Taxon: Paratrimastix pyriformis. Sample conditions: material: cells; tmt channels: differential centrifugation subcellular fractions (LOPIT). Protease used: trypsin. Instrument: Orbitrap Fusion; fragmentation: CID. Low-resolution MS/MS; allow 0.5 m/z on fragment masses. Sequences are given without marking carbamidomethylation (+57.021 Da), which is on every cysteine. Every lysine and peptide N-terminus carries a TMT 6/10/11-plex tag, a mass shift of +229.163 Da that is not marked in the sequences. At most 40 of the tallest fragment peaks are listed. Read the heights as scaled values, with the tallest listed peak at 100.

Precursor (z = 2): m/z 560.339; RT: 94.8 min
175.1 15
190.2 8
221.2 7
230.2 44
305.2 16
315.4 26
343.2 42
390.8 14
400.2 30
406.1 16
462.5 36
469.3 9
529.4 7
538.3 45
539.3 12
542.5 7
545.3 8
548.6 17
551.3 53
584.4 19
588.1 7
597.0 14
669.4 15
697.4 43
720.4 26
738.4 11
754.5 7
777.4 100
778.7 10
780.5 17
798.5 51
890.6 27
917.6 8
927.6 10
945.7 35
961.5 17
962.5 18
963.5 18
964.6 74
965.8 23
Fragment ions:
| m/z | ion |
|---|---|
| 175.1 | y1 |
| 305.2 | y2-NH3 |
| 315.4 | a1 |
| 343.2 | b1 |
| 400.2 | b2 |
| 469.3 | a3 |
| 551.3 | precursor-H2O++ |
| 584.4 | b4 |
| 697.4 | b5 |
| 720.4 | y6 |
| 777.4 | y7 |
| 780.5 | b6-H2O |
| 798.5 | b6 |
| 927.6 | b7-H2O |
| 945.7 | b7 |
ID: LGPSITFR (confidence 0.99)
PTMs: only the fixed ones
Elemental formula: C49[13C]4H87N12[15N]O13
Theoretical neutral mass: 1118.6651 Da
Intensity explained: 51%
Bond coverage: 6 of 7
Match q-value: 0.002
Protein's organism: Paratrimastix pyriformis
Precursor neutral mass: 1118.663 Da
Residues whose order the peaks leave open: P3-S4